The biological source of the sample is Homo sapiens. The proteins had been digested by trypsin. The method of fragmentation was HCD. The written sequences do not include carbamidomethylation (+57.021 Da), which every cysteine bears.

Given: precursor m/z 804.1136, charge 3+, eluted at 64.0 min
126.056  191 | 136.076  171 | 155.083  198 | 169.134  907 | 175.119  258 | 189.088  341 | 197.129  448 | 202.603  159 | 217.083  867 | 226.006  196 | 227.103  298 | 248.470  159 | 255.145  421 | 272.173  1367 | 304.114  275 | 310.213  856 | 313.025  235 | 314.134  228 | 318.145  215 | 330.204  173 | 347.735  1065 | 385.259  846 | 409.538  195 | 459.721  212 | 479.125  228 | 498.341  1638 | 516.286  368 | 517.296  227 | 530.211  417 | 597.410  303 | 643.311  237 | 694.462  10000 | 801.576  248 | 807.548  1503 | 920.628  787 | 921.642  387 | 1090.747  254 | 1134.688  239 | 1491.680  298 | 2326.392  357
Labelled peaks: {"136.076": "imm Y", "155.083": "internal PG", "169.134": "internal PV-CO", "175.119": "y1", "189.088": "a2", "197.129": "internal PV", "217.083": "b2", "227.103": "internal PE", "255.145": "y2-NH3", "272.173": "y2", "304.114": "b3", "310.213": "internal LPV", "314.134": "internal ESP", "318.145": "internal PGY", "347.735": "y6++", "385.259": "y3", "498.341": "y4", "516.286": "internal PGYVV", "530.211": "b5", "597.410": "y5", "643.311": "internal PEPGYV", "694.462": "y6", "807.548": "y7", "920.628": "y8", "1090.747": "y10"}
Leading candidate: SESPEPGYVVTSSGLLLPVLLPR (prob. 99%)
Mods: none; Elemental formula: C110H180N26O34; Theoretical neutral mass: 2409.3155 Da; Bond coverage: 12 of 22; Protein's organism: Homo sapiens; Order taken from the database: S1-E2, P4-E5, P6-S13, G14-L15